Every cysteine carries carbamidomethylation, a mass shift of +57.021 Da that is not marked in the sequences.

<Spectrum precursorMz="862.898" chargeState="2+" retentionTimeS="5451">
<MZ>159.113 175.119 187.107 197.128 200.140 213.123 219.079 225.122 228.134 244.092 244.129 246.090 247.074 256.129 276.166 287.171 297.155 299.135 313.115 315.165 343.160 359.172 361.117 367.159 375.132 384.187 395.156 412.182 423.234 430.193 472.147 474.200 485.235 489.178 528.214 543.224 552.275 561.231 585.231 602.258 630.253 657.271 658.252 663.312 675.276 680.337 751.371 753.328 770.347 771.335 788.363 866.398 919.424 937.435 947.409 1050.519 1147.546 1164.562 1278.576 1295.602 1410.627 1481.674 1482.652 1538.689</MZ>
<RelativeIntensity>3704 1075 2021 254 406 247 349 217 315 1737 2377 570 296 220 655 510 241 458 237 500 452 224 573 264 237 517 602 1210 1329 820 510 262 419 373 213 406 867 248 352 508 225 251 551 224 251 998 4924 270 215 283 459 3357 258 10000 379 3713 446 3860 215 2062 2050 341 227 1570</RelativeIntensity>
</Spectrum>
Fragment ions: 175.119 = y1 +R | 276.166 = y2 +T | 423.234 = y3 +F | 552.275 = y4 +E | 680.337 = y5 +Q | 751.371 = y6 +A | 866.398 = y7 +D | 937.435 = y8 +A | 1050.519 = y9 +I | 1164.562 = y10 +N | 1295.602 = y11 +M | 1410.627 = y12 +D | 1481.674 = y13 +A | 1538.689 = y14 +G | 187.107 = b2 +SV | 244.129 = b3 +G | 315.165 = b4 +A | 430.193 = b5 +D | 561.231 = b6 +M | 675.276 = b7 +N | 788.363 = b8 +I | 663.312 = y5-NH3 | 919.424 = y8-H2O | 1278.576 = y11-NH3 | 297.155 = b4-H2O | 412.182 = b5-H2O | 543.224 = b6-H2O | 657.271 = b7-H2O | 658.252 = b7-NH3 | 770.347 = b8-H2O | 771.335 = b8-NH3 | 159.113 = a2 | 287.171 = a4 | 200.140 = NI-CO internal | 219.079 = DM-CO internal | 228.134 = NI internal | 244.092 = GAD internal | 246.090 = MN internal | 247.074 = DM internal | 343.160 = VGAD internal | 359.172 = MNI internal | 361.117 = DMN internal | 375.132 = GADM internal | 474.200 = DMNI internal
Peptide: SVGADMNIADAQEFTR, almost certain
Modifications: none
Matched intensity: 89%
Cleavages seen: 14 of 15
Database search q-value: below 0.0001
From protein: Transmembrane protein (SPO0374, Q5LXF2)
Species: Ruegeria pomeroyi
Residues whose order the peaks leave open: S1-V2

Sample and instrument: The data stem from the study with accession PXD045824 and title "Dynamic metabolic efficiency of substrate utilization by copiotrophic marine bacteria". Organisms in this study: Alteromonas macleodii and Ruegeria pomeroyi DSS-3. The sample: strain: DSS-3; material: cells; medium: acetate. Digest: trypsin. Instrument | Orbitrap Fusion.